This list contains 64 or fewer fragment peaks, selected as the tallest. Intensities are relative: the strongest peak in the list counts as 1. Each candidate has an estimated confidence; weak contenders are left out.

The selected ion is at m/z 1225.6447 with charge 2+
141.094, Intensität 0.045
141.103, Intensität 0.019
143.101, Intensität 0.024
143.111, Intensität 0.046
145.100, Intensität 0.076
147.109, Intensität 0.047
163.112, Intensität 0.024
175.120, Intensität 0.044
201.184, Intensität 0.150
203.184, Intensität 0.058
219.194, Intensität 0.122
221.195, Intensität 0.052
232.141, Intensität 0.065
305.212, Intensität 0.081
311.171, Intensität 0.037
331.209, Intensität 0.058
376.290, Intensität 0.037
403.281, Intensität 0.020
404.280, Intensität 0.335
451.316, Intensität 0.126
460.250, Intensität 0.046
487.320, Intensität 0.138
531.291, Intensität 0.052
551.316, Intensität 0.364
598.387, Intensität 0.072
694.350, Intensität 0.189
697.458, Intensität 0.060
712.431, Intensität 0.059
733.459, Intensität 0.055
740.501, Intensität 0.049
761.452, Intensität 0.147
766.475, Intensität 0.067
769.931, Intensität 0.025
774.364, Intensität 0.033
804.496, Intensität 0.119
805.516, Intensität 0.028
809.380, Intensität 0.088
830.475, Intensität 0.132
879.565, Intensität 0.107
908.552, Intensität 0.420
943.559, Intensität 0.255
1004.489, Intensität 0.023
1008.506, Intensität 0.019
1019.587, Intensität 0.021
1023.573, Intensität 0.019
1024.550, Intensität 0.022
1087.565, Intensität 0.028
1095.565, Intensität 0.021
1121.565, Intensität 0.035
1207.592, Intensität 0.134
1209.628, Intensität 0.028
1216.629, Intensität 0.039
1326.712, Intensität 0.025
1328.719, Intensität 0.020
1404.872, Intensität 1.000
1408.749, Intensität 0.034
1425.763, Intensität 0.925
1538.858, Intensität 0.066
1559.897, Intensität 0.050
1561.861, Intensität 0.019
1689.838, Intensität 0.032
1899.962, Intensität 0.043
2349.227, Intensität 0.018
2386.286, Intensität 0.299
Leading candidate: (itraq8)-VM(ox)PIC(triox)LPSK(itraq8)DYAEVGR
Probability: 90%
Mods: an iTRAQ 8-plex tag on the N-terminus, oxidation on M2, trioxidation on C5 and an iTRAQ 8-plex tag on K9
Molecular formula: C92[13C]14H176N26[15N]2O33S2
Protein: Haptoglobin (HP, P00738)
Observed mass: 2449.275 Da
Stretches of unproven order: P3-I4
Fragment assignments:
| m/z | ion |
|---|---|
| 175.120 | y1 |
| 232.141 | y2 |
| 305.212 | whole tag |
| 331.209 | y3 |
| 376.290 | a1 |
| 404.280 | b1 |
| 460.250 | y4 |
| 487.320 | b2-CH4SO |
| 531.291 | y5 |
| 551.316 | b2 |
| 694.350 | y6 |
| 697.458 | b4-CH4SO |
| 733.459 | a4 |
| 761.452 | b4 |
| 769.931 | y11²⁺ |
| 809.380 | y7 |
| 1209.628 | b8 |
| 1216.629 | precursor-H2O²⁺ |
| 1328.719 | y9 |
| 1408.749 | y10-NH3 |
| 1425.763 | y10 |
| 1538.858 | y11 |
| 1689.838 | y12 |
| 1899.962 | y14 |

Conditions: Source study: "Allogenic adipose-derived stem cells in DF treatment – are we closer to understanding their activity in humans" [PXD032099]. The biological source of the sample is Homo sapiens. Conditions of this sample: material: wound scraping; clinical group: neuropathic diabetic foot ulcer. Enzyme: trypsin. Instrument of acquisition: Q Exactive. These are deconvoluted peaks, so an ion of higher charge, the precursor included, can appear at its 1+ m/z.